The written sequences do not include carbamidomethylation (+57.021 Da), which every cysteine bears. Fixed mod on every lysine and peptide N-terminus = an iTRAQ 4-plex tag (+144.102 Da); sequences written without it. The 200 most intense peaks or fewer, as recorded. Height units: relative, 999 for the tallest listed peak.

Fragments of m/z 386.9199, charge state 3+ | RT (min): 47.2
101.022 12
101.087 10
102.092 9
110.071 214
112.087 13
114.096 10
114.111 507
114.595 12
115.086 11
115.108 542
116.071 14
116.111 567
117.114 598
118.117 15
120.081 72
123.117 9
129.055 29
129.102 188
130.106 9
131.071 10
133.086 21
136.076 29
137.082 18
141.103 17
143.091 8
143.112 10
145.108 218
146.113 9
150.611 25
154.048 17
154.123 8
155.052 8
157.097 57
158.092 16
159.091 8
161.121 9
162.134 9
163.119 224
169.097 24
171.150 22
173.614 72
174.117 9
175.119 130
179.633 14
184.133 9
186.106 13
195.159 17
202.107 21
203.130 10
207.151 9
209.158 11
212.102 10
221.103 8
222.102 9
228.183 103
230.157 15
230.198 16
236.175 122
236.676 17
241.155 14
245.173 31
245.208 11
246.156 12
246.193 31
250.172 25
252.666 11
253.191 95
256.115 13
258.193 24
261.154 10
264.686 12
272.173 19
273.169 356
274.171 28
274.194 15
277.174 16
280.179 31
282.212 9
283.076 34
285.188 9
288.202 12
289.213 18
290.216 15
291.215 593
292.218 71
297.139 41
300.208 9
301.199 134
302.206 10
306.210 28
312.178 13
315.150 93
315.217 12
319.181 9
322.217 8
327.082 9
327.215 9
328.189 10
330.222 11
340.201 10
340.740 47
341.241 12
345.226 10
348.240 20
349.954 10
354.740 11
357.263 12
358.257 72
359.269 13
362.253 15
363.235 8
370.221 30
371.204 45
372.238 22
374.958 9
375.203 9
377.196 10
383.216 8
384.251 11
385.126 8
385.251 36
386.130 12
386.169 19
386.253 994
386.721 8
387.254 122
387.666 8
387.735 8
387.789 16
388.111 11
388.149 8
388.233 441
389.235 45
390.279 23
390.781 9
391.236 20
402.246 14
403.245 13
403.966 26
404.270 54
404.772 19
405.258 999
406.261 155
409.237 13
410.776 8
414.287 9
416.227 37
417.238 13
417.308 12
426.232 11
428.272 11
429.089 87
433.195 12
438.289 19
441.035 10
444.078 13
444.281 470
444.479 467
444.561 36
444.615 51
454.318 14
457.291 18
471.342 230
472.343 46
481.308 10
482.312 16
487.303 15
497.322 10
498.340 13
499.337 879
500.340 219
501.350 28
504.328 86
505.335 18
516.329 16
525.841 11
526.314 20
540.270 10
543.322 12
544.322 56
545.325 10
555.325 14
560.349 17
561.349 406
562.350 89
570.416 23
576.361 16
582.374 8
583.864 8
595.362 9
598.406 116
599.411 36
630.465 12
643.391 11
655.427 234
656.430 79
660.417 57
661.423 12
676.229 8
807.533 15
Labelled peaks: 405.258 [y2] | 499.337 [b3] | 117.114 [reporter ion] | 291.215 [y1] | 116.111 [reporter ion] | 115.108 [reporter ion] | 114.111 [reporter ion] | 561.349 [y4] | 273.169 [b1] | 655.427 [b5] | 471.342 [a3] | 500.340 [b3+i] | 145.108 [whole tag] | 129.102 [int. VG-CO] | 406.261 [y2+i] | 387.254 [y2-H2O] | 598.406 [b4] | 562.350 [y4+i] | 504.328 [y3] | 656.430 [b5+i] | 358.257 [a2] | 292.218 [y1+i] | 157.097 [int. VG] | 660.417 [y5] | 544.322 [y4-NH3] | 472.343 [a3+i] | 599.411 [b4+i] | 245.173 [a1] | 274.171 [b1+i] | 501.350 [b3+2i] | 570.416 [a4] | 505.335 [y3+i] | 482.312 [b3-NH3] | 118.117 [reporter ion+i] | 487.303 [y3-NH3] | 661.423 [y5+i] | 643.391 [y5-NH3] | 252.666 [y3^2] | 545.325 [y4-NH3+i] | 203.130 [y2^2] | 146.113 [whole tag+i] | 130.106 [int. VG-CO+i]
Ranked matches: {"QLIVGVNK": 0.95}
Modifications: only the fixed ones | Chemical formula: C47[13C]6H95N13[15N]2O13 | Monoisotopic mass: 1157.7376 Da | Explained intensity: 57% | Cleavages seen: 6 of 7 | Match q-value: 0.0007 | Measured neutral mass: 1157.738 Da

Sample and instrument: Sample origin: Homo sapiens. Cleaved with trypsin. Instrument | LTQ Orbitrap Velos.